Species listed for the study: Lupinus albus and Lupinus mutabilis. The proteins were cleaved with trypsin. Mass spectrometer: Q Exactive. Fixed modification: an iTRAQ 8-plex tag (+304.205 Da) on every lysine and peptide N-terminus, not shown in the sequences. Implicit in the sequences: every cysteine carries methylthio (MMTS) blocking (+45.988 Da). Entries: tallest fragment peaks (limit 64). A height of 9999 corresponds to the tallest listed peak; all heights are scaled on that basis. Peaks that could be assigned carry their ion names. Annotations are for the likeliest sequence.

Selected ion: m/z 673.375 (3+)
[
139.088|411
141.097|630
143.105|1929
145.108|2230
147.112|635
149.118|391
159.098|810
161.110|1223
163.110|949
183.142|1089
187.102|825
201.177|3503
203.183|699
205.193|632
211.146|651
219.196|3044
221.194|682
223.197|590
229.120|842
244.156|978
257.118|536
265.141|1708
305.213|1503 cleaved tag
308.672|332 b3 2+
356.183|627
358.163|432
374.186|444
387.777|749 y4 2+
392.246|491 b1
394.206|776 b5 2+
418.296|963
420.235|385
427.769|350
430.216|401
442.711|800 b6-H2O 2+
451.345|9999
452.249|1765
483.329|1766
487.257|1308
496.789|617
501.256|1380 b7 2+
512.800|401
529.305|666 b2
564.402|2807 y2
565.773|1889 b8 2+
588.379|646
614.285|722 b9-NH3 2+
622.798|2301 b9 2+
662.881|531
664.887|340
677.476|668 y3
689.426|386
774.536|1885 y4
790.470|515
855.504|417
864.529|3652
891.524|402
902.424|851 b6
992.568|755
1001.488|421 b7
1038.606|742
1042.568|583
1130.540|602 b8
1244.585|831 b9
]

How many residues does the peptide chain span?
13 residues in total.

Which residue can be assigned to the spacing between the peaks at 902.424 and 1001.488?
The difference is 99.064, which corresponds to valine (V), residue mass 99.068.

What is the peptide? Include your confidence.
SHSGNDVENPLIK, near certain, 99%

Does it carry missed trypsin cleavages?
No missed sites.

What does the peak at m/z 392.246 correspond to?
For m/z 392.246, the assignment is b1: the first residue (S), charge 1+.

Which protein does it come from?
Putative phosphopantothenate--cysteine ligase (CTP) (Lalb_Chr08g0241771, A0A6A5MDK7, Lupinus albus), residues 294 to 306 (shared; other genes: 1).

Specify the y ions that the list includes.
y2, y3 and y4.